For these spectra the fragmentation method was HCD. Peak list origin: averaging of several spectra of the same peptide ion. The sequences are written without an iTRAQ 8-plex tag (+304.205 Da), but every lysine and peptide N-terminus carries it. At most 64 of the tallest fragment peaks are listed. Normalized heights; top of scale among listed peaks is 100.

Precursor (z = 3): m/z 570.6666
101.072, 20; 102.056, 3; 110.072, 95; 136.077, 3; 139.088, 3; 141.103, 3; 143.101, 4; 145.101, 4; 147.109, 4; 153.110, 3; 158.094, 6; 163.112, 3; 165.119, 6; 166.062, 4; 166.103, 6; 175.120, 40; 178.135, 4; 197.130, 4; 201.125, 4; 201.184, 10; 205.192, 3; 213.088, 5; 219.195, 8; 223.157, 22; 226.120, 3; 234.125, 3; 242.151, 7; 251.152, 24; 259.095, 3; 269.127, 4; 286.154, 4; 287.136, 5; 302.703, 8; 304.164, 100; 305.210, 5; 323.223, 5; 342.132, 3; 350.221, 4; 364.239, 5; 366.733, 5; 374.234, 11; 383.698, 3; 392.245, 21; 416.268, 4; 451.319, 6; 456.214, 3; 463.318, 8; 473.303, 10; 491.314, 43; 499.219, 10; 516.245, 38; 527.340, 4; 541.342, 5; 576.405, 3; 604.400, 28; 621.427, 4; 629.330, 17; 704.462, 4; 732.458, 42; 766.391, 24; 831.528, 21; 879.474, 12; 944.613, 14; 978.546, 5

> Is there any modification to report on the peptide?
Negative.

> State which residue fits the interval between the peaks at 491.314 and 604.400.
The residue matching the gap of 113.086 is leucine or isoleucine (L/I), residue mass 113.084.

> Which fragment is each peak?
175.120: y1, 304.164: y2, 516.245: y4, 629.330: y5, 766.391: y6, 383.698: y6^2, 879.474: y7, 978.546: y8, 392.245: b1, 491.314: b2, 604.400: b3, 732.458: b4, 831.528: b5, 944.613: b6, 541.342: b7^2, 158.094: y1-17, 286.154: y2-18, 287.136: y2-17, 499.219: y4-17, 473.303: b2-18, 463.318: a2, 576.405: a3, 704.462: a4, 213.088: int PD, 223.157: int LH-28, 242.151: int LQ, 251.152: int LH, 342.132: int PDE, 350.221: int VLH, 364.239: int LHI, 101.072: imm Q, 102.056: imm E, 110.072: imm H, 305.210: cleaved tag

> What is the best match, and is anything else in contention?
SVLQVLHIPDER
How sure: secure

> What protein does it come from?
Peptide deformylase (def, P0A6K3), residues 2 to 13.

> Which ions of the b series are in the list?
b1, b2, b3, b4, b5, b6 and b7.

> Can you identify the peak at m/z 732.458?
m/z 732.458 is due to b4, that is, the first 4 residues (SVLQ), charge 1+.